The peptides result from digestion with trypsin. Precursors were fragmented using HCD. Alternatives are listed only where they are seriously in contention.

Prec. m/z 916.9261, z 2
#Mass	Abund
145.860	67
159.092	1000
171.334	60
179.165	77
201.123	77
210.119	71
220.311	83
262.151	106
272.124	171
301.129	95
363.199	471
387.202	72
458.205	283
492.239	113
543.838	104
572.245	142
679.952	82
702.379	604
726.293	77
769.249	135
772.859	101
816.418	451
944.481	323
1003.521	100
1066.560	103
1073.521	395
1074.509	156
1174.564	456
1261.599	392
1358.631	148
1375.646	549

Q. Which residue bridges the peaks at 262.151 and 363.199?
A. A residue mass of 101.048, that of threonine (T), matches the observed gap of 101.048.

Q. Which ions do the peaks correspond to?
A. 159.092 immonium W, 702.379 y6, 1375.646 y12, 363.199 y3, 1174.564 y10, 816.418 y7, 1073.521 y9, 1261.599 y11, 944.481 y8, 458.205 b3, 272.124 b2, 1358.631 y12-NH3, 572.245 b4, 492.239 y4, 262.151 y2, 772.859 y13-NH3++, 301.129 int WN

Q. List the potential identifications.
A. (+43.01)-DIWNSTEQNPLETSR (near certain)

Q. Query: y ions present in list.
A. y2, y3, y4, y6, y7, y8, y9, y10, y11 and y12.

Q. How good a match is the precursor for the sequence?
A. Theory gives m/z 916.9241; the error is then +2.2 ppm.

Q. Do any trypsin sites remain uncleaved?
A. Zero missed sites.

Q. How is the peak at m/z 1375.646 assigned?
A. m/z 1375.646 is y12: the last 12 residues (NSTEQNPLETSR), charge 1+.